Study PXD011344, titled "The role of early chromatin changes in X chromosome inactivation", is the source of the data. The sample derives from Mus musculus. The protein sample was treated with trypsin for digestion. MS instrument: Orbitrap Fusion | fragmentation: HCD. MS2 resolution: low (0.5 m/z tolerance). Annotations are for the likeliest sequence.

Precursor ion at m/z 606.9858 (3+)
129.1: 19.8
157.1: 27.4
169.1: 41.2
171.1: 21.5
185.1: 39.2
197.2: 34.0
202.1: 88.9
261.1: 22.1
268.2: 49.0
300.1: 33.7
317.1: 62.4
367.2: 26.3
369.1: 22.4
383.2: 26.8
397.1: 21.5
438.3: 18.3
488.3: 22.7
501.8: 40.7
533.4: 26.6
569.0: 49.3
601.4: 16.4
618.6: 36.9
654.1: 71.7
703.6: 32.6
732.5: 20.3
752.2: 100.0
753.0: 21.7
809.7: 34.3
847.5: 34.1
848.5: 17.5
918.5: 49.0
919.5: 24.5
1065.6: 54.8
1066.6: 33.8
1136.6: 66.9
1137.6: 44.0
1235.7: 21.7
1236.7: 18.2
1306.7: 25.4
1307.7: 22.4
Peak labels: [(261.1, "y2 +NK"), (488.3, "y4 +KV"), (601.4, "y5 +L"), (732.5, "y6 +M"), (847.5, "y7 +D"), (918.5, "y8 +A"), (1065.6, "y9 +F"), (533.4, "y9 2+"), (1136.6, "y10 +A"), (569.0, "y10 2+"), (1235.7, "y11 +V"), (618.6, "y11 2+"), (1306.7, "y12 +A"), (654.1, "y12 2+"), (703.6, "y13 2+ +V"), (752.2, "y14 2+ +P"), (501.8, "y14 3+"), (809.7, "y15 2+ +D"), (202.1, "b2 +SN"), (317.1, "b3 +D"), (129.1, "y1-H2O"), (300.1, "b3-NH3"), (397.1, "b4-NH3"), (848.5, "y7 M+1"), (919.5, "y8 M+1"), (1066.6, "y9 M+1"), (1137.6, "y10 M+1"), (1236.7, "y11 M+1"), (1307.7, "y12 M+1")]
Sequence: SNDPVAVAFADMLKVNK
Certainty: 0.99
Calculated mass: 1817.9346 Da
Precursor mass error: +0.5 ppm
Matched intensity: 77%
Bond coverage: 13 of 16
Source protein: Tropomodulin-3 (Tmod3, Q9JHJ0)
Taxon: Mus musculus